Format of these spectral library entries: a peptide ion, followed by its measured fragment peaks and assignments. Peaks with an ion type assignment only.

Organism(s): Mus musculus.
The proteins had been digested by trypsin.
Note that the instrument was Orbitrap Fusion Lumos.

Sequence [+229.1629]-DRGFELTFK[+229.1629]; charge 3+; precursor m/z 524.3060
120.081 965 F immonium
230.171 763 whole tag
251.153 192 b2^2
345.198 210 b1
376.277 999 y1
417.720 734 b5^2
425.254 119 y5-17^2
474.262 157 b6^2
484.273 108 b2-17
515.781 138 b7-18^2
541.294 562 b3-17
624.393 833 y3
688.363 462 b4-17
737.478 284 y4
806.437 103 a5
817.406 651 b5-17
834.433 290 b5
930.491 112 b6-17
Match confidence: almost certain, 99%

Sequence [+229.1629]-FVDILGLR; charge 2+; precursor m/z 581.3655
120.081 422 F immonium
158.093 211 y1-17
175.119 630 y1
230.171 999 whole tag
271.177 81 y2-17
328.199 137 y3-17
349.245 153 a1
377.240 258 b1
476.308 112 b2
571.394 673 y5
591.336 924 b3
686.421 89 y6
704.420 380 b4
785.490 114 y7
817.504 145 b5
874.525 267 b6
Match confidence: almost certain, 99%

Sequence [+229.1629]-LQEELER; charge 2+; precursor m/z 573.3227
158.093 171 y1-17
175.119 999 y1
215.139 49 EL-28 internal
230.171 571 whole tag
241.082 71 EE-18 internal
243.134 69 EL internal
258.109 70 QE internal
259.093 40 EE internal
287.135 96 y2-17
304.162 72 y2
315.260 174 a1
343.255 296 b1
387.152 83 QEE internal
400.220 46 y3-17
417.246 229 y3
471.314 311 b2
546.289 195 y4
600.356 466 b3
675.331 81 y5
701.404 251 a4
729.399 843 b4
785.380 42 y6-18
786.366 64 y6-17
803.390 200 y6
814.488 96 a5
842.483 261 b5
943.529 46 a6
971.527 92 b6
Match confidence: almost certain, 99%

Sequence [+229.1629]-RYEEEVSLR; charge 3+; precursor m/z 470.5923
136.076 345 Y immonium
158.093 379 y1-17
173.129 243 SL-28 internal
175.119 999 y1
193.640 197 b1^2
201.124 173 SL internal
230.171 124 whole tag
271.177 122 y2-17
339.693 193 b3^2
358.209 139 y3-17
375.236 576 y3
404.214 274 b4^2
468.735 930 b5^2
474.304 476 y4
518.270 236 b6^2
532.309 378 b2-17
552.781 202 b7-18^2
561.786 239 b7^2
585.336 122 y5-18
603.346 265 y5
661.351 356 b3-17
732.389 230 y6
790.393 261 b4-17
861.432 108 y7
919.435 117 b5-17
936.461 209 b5
1024.493 134 y8
Match confidence: almost certain, 99%